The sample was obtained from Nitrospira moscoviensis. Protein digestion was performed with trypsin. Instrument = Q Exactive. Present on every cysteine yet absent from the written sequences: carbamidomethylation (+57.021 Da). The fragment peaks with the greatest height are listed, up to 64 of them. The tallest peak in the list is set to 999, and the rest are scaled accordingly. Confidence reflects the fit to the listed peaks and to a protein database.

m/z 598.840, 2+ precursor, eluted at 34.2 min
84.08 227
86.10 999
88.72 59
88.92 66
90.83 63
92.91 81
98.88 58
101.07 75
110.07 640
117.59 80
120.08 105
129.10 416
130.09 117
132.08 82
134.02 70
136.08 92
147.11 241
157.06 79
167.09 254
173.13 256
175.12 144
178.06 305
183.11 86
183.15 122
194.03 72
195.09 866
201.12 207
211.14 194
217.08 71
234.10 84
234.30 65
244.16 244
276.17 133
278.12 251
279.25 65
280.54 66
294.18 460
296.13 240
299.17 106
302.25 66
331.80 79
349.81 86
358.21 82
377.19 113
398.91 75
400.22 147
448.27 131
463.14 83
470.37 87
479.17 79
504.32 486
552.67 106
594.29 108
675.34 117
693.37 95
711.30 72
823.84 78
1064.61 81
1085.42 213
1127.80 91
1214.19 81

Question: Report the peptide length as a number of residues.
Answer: 11 amino acid residues.

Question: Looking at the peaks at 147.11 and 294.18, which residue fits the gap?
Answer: With a residue mass of 147.07, phenylalanine (F) matches the gap of 147.07.

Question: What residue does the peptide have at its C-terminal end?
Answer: Lysine (K).

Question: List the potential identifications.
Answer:
1) GHTVQAVPIFK | confident

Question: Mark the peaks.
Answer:
imm(K-NH3): 84.08
imm(L/I): 86.10
imm(Q): 101.07
imm(H): 110.07
imm(F): 120.08
y1-H2O: 129.10
y1-NH3: 130.09
y1: 147.11
a2: 167.09
TV-CO internal: 173.13
TV-H2O internal: 183.11
PI-CO internal: 183.15
b2: 195.09
TV internal: 201.12
PI internal: 211.14
y2-H2O: 276.17
b3-H2O: 278.12
y2: 294.18
b3: 296.13
VQA internal: 299.17
PIF internal: 358.21
b4-H2O: 377.19
TVQA internal: 400.22
y4: 504.32
b6: 594.29
b7: 693.37

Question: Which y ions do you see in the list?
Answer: y1, y2 and y4.

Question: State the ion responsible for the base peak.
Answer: At m/z 86.10 the ion is imm(L/I), which denotes the immonium ion of leucine or isoleucine.

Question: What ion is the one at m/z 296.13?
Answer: m/z 296.13: b3, the first 3 residues (GHT), charge 1+.

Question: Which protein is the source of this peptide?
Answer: Phosphoenolpyruvate mutase (pepM, A0A0K2G853), residues 529 to 539.